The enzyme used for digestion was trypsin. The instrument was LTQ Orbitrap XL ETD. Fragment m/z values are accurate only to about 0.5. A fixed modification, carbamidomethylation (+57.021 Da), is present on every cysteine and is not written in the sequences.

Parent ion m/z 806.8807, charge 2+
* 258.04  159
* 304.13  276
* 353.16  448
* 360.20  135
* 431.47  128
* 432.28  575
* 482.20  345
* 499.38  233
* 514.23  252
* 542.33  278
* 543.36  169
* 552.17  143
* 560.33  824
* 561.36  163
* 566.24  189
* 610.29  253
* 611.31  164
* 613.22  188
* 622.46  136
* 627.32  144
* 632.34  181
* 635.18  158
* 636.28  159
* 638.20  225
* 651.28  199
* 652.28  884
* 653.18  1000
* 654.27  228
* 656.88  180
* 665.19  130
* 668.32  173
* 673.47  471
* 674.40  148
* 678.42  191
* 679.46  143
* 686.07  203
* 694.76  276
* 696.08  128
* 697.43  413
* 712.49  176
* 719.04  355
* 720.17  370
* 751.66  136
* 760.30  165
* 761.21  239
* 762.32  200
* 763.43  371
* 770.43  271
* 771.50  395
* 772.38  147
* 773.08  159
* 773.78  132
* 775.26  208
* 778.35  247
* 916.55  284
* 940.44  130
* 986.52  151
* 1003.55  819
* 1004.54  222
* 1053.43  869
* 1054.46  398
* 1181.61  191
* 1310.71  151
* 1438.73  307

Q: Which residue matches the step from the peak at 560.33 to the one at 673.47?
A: Gap: 113.14 | Match: leucine or isoleucine (L/I) | Residue mass: 113.08

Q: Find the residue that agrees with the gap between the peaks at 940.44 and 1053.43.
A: A difference of 112.99 is observed; it matches leucine or isoleucine (L/I), residue mass 113.08.

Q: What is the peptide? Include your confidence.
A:
1. [Gln->pyro-Glu]-QLQEQSENLQQER | 99%

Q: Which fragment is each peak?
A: 304.13 y2, 432.28 y3, 560.33 y4, 673.47 y5, 916.55 y7, 1003.55 y8, 566.24 y9(2+), 751.66 y12(2+), 353.16 b3, 482.20 b4, 610.29 b5, 697.43 b6, 940.44 b8, 1053.43 b9, 1181.61 b10, 1438.73 b12, 542.33 y4-H2O, 770.43 y6-NH3, 986.52 y8-NH3, 561.36 y4 13C, 674.40 y5 13C, 1004.54 y8 13C, 1054.46 b9 13C

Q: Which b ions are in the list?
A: b3, b4, b5, b6, b8, b9, b10 and b12.

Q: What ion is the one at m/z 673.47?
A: m/z: 673.47 | Ion: y5 | Description: the last 5 residues (LQQER), charge 1+

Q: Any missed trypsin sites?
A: It has none.